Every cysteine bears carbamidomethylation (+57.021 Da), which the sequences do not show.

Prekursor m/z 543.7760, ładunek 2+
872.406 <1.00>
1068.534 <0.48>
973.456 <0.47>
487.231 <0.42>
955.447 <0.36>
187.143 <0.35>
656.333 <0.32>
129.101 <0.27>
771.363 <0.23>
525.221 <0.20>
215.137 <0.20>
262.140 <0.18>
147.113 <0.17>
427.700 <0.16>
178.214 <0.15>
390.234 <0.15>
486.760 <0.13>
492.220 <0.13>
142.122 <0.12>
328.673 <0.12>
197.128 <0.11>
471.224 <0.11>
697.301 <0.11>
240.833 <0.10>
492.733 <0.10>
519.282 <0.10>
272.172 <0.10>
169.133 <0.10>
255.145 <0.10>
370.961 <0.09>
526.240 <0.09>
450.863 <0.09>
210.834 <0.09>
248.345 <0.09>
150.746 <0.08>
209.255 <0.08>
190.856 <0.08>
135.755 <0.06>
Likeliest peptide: LTTDHEKDK
Probability correct: 0.99
Modified residues: none; Formula: C45H75N13O18; Calculated monoisotopic mass: 1085.5353 Da; Backbone bonds with an ion: 8 of 8; Observed mass: 1085.537 Da
Matched peaks: y1 at 147.113 | y2 at 262.140 | y3 at 390.234 | y4 at 519.282 | y5 at 656.333 | y5++ at 328.673 | y6 at 771.363 | y7 at 872.406 | y8 at 973.456 | y8++ at 487.231 | b2 at 215.137 | y1-H2O at 129.101 | y7-H2O++ at 427.700 | y8-H2O at 955.447 | b2-H2O at 197.128 | a2 at 187.143

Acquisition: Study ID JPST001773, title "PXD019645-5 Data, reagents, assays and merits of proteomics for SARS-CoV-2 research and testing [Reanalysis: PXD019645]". Enzymatic digestion was performed using trypsin. Measurements were performed with Orbitrap Fusion Lumos as the instrument.